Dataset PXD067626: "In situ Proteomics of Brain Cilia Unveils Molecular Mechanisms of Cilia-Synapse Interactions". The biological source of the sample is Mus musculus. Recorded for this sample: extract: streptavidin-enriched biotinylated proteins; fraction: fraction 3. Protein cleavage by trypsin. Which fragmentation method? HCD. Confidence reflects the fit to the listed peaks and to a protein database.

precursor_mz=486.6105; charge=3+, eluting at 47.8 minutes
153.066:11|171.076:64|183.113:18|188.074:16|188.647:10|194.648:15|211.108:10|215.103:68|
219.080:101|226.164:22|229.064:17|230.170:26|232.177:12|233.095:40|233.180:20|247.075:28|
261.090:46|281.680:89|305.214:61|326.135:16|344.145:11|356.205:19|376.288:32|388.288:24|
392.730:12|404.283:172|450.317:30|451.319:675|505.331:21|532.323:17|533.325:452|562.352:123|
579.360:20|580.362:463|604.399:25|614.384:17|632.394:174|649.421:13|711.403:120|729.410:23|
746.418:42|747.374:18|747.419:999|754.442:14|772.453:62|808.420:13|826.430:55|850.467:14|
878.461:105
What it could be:
1. (tmtpro)-VEVDMEK(tmtpro), probability 0.99
Modifications: a TMTpro tag on the N-terminus and a TMTpro tag on K7
Chemical formula: C51[13C]14H110N10[15N]4O20S
Precursor error: +0.3 ppm
Matched intensity: 89%
Bond coverage: 6 of 6
Neutral mass: 1456.810 Da
Explained peaks: 747.42 (b4); 451.32 (y1); 580.36 (y2); 533.33 (b2); 632.39 (b3); 404.28 (b1); 562.35 (y2-H2O); 711.40 (y3); 878.46 (b5); 219.08 (internal DM-CO); 281.68 (y2-H2O++); 215.10 (internal VD); 305.21 (intact tag); 826.43 (y4); 261.09 (internal ME); 233.10 (internal ME-CO); 376.29 (a1); 247.08 (internal DM); 604.40 (a3); 729.41 (b4-H2O); 226.16 (y1++); 505.33 (a2); 356.21 (y3++); 614.38 (b3-H2O); 326.14 (internal EVD-H2O); 850.47 (a5); 808.42 (y4-H2O); 344.15 (internal EVD)